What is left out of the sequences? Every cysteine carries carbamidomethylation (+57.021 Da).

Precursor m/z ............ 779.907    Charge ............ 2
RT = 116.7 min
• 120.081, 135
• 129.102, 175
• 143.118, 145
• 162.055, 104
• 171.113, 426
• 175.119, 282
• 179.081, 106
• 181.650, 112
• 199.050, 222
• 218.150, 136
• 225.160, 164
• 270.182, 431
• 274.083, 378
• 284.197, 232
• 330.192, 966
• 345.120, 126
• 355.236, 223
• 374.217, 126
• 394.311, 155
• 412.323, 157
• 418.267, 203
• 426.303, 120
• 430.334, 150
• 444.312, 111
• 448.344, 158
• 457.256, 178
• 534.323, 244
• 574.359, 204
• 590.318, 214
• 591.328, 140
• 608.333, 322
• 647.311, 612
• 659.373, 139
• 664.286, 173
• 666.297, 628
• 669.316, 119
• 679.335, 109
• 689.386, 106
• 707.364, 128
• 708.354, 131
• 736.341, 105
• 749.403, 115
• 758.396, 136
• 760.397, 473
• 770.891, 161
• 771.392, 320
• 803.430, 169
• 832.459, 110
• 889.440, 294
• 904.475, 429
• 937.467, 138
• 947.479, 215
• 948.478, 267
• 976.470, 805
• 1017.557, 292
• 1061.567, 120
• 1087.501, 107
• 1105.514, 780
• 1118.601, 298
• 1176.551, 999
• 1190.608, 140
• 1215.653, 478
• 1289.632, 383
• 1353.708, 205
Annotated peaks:
y1: 175.119
y3: 374.217
y6: 647.311
y7: 760.397
y8: 889.440
y9: 976.470
y10: 1105.514
y11: 1176.551
y12: 1289.632
b2: 171.113
b3: 270.182
y10-H2O: 1087.501
a2: 143.118
precursor-NH3^2+: 771.392
internal-AVL: 284.197
internal-AVLA: 355.236
Suggested sequence: VAVLAESELGSEAQR [99%]
PTMs: none
Chemical formula: C65H111N19O25
Calculated monoisotopic mass: 1557.7999 Da
Explained intensity: 40%
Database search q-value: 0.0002
Measured neutral mass: 1557.799 Da
Order not fixed by the main ion series: V1-A2, G10-E12, A13-Q14

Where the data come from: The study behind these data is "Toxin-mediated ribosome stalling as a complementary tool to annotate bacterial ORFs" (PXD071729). The sample was sourced from Mycobacterium tuberculosis H37Rv. The digestion used trypsin. The spectra were recorded on Orbitrap Eclipse.